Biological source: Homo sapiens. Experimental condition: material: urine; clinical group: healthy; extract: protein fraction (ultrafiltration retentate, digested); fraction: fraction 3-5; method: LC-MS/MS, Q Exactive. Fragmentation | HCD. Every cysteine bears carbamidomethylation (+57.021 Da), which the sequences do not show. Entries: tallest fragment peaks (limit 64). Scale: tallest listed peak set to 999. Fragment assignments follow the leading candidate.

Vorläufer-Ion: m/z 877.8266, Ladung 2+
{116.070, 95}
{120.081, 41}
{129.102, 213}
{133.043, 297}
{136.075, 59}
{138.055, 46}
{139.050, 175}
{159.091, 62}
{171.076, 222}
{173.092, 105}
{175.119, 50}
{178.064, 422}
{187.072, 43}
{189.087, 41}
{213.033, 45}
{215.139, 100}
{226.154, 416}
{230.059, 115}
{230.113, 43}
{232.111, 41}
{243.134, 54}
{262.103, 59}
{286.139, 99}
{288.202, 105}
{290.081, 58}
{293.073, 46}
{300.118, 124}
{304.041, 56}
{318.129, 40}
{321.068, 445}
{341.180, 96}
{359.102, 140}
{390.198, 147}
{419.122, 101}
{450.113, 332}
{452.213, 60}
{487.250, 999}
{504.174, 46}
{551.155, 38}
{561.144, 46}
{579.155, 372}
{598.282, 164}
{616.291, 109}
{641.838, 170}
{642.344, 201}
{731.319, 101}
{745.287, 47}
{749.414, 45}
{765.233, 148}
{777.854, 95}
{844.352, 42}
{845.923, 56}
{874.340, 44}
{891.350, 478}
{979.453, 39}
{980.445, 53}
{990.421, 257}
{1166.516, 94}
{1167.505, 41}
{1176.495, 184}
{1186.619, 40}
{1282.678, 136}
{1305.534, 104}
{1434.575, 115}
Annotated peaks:
262.103,y2
390.198,y3
487.250,y4
616.291,y5
731.319,y6
891.350,y7
990.421,y8
1176.495,y9
1305.534,y10
1434.575,y11
321.068,b2
450.113,b3
579.155,b4
765.233,b5
598.282,y5-H2O
561.144,b4-H2O
133.043,a1
293.073,a2
551.155,a4
226.154,internal-PK
290.081,internal-CE
341.180,internal-PKD
419.122,internal-CEE
504.174,internal-VCDE
159.091,immonium W
Interpretation: CCEEWVCDEPKDQ
Estimated confidence: 99%
Competing matches: none close
Modified residues: only the fixed ones | Chemical formula: C70H103N19O28S3 | Precursor error: +0.3 ppm | Bond coverage: 10 of 12 | Protein: CCN family member 2 (CCN2, P29279) | Protein's organism: Homo sapiens